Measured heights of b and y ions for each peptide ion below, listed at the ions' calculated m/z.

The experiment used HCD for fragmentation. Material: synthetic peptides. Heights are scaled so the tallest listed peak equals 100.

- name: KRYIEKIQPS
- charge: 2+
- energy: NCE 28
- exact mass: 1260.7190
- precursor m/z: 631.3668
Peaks
MZ 530.32 INT 100.0 b(8)^2
MZ 203.10 INT 88.0 y(2)
MZ 1059.63 INT 66.0 b(8)
MZ 931.57 INT 23.0 b(7)
MZ 578.85 INT 16.0 b(9)^2
MZ 331.16 INT 9.0 y(3)
MZ 818.49 INT 9.0 b(6)
MZ 690.39 INT 5.0 b(5)
MZ 466.29 INT 4.0 b(7)^2
MZ 106.05 INT 3.0 y(1)
MZ 561.35 INT 3.0 b(4)
MZ 567.32 INT 3.0 y(9)^2
MZ 285.20 INT 2.0 b(2)
MZ 572.34 INT 2.0 y(5)
MZ 977.53 INT 2.0 y(8)
END

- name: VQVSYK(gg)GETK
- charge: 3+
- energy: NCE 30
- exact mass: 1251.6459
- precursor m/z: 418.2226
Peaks
MZ 434.22 INT 100.0 y(4)
MZ 228.13 INT 92.0 b(2)
MZ 248.16 INT 59.0 y(2)
MZ 926.46 INT 52.0 y(7)
MZ 676.36 INT 36.0 y(5)
MZ 147.11 INT 30.0 y(1)
MZ 839.43 INT 29.0 y(6)
MZ 463.73 INT 19.0 y(7)^2
MZ 420.22 INT 14.0 y(6)^2
MZ 327.20 INT 12.0 b(3)
MZ 513.27 INT 10.0 y(8)^2
MZ 338.68 INT 5.0 y(5)^2
MZ 414.23 INT 5.0 b(4)
MZ 377.20 INT 3.0 y(3)
MZ 577.30 INT 3.0 b(5)
MZ 1025.53 INT 2.0 y(8)
END

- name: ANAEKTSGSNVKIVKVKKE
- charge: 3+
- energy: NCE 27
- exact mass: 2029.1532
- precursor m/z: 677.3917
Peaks
MZ 758.96 INT 100.0 y(14)^2
MZ 276.16 INT 61.9 y(2)
MZ 823.00 INT 61.9 y(15)^2
MZ 878.01 INT 54.8 b(17)^2
MZ 813.96 INT 42.9 b(16)^2
MZ 730.48 INT 38.1 y(6)
MZ 843.57 INT 38.1 y(7)
MZ 650.85 INT 35.7 b(13)^2
MZ 186.09 INT 33.3 b(2)
MZ 708.43 INT 28.6 y(13)^2
MZ 887.53 INT 28.6 y(16)^2
MZ 257.12 INT 26.2 b(3)
MZ 923.04 INT 26.2 y(17)^2
MZ 1059.51 INT 26.2 b(11)
MZ 631.41 INT 23.8 y(5)
MZ 386.17 INT 21.4 b(4)
MZ 960.44 INT 21.4 b(10)
MZ 486.33 INT 19.1 y(8)^2
MZ 764.43 INT 19.1 b(15)^2
MZ 971.66 INT 19.1 y(8)
MZ 404.25 INT 14.3 y(3)
MZ 664.92 INT 14.3 y(12)^2
MZ 422.29 INT 11.9 y(7)^2
MZ 503.32 INT 11.9 y(4)
MZ 615.31 INT 11.9 b(6)
MZ 480.72 INT 9.5 b(10)^2
MZ 700.38 INT 9.5 b(14)^2
MZ 148.06 INT 7.1 y(1)
MZ 514.26 INT 7.1 b(5)
MZ 535.87 INT 7.1 y(9)^2
MZ 594.30 INT 7.1 b(12)^2
MZ 942.06 INT 7.1 b(18)^2
MZ 530.26 INT 4.8 b(11)^2
END

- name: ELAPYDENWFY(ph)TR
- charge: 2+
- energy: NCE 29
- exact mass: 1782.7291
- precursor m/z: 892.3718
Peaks
MZ 735.79 INT 100.0 y(10)^2
MZ 1470.57 INT 28.0 y(10)
MZ 771.31 INT 19.0 y(11)^2
MZ 1210.46 INT 19.0 y(8)
MZ 666.26 INT 17.0 y(4)
MZ 243.13 INT 16.0 b(2)
MZ 852.34 INT 14.0 y(5)
MZ 966.39 INT 12.0 y(6)
MZ 1373.52 INT 11.0 y(9)
MZ 519.20 INT 5.0 y(3)
MZ 1095.43 INT 5.0 y(7)
MZ 175.12 INT 3.0 y(1)
MZ 276.17 INT 3.0 y(2)
END

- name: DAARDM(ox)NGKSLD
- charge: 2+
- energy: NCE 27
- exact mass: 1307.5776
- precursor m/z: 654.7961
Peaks
MZ 588.28 INT 100.0 b(11)^2
MZ 531.74 INT 68.0 b(10)^2
MZ 597.28 INT 51.0 y(11)^2
MZ 975.43 INT 32.0 b(9)
MZ 488.22 INT 27.0 b(9)^2
MZ 847.34 INT 22.0 b(8)
MZ 790.31 INT 13.0 b(7)
MZ 529.24 INT 10.0 b(5)
MZ 247.13 INT 9.0 y(2)
MZ 414.21 INT 8.0 b(4)
MZ 187.07 INT 7.0 b(2)
MZ 334.16 INT 7.0 y(3)
MZ 519.28 INT 7.0 y(5)
MZ 561.76 INT 7.0 y(10)^2
MZ 780.36 INT 7.0 y(7)
MZ 676.27 INT 6.0 b(6)
MZ 424.17 INT 4.0 b(8)^2
MZ 462.26 INT 4.0 y(4)
MZ 895.38 INT 3.0 y(8)
END

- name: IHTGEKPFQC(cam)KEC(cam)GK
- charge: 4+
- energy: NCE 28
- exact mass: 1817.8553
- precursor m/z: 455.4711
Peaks
MZ 523.58 INT 100.0 y(13)^3
MZ 577.26 INT 82.0 y(9)^2
MZ 569.26 INT 64.0 y(14)^3
MZ 251.15 INT 48.0 b(2)
MZ 385.18 INT 40.0 y(9)^3
MZ 528.73 INT 17.0 y(8)^2
MZ 489.90 INT 14.0 y(12)^3
MZ 493.21 INT 12.0 y(4)
MZ 538.26 INT 12.0 b(5)
MZ 734.34 INT 11.0 y(12)^2
MZ 364.16 INT 9.0 y(3)
MZ 781.33 INT 9.0 y(6)
MZ 641.31 INT 8.0 y(10)^2
MZ 455.20 INT 7.0 y(7)^2
MZ 352.20 INT 6.0 b(3)
MZ 558.26 INT 5.0 b(14)^3
MZ 621.30 INT 5.0 y(5)
MZ 204.13 INT 4.0 y(2)
MZ 427.87 INT 4.0 y(10)^3
MZ 784.86 INT 4.0 y(13)^2
MZ 909.39 INT 4.0 y(7)
MZ 147.11 INT 3.0 y(1)
MZ 666.36 INT 3.0 b(6)
MZ 705.83 INT 3.0 y(11)^2
MZ 409.22 INT 2.0 b(4)
MZ 599.79 INT 2.0 b(10)^2
MZ 1056.46 INT 2.0 y(8)
MZ 1153.51 INT 2.0 y(9)
MZ 333.68 INT 1.0 b(6)^2
MZ 382.21 INT 1.0 b(7)^2
END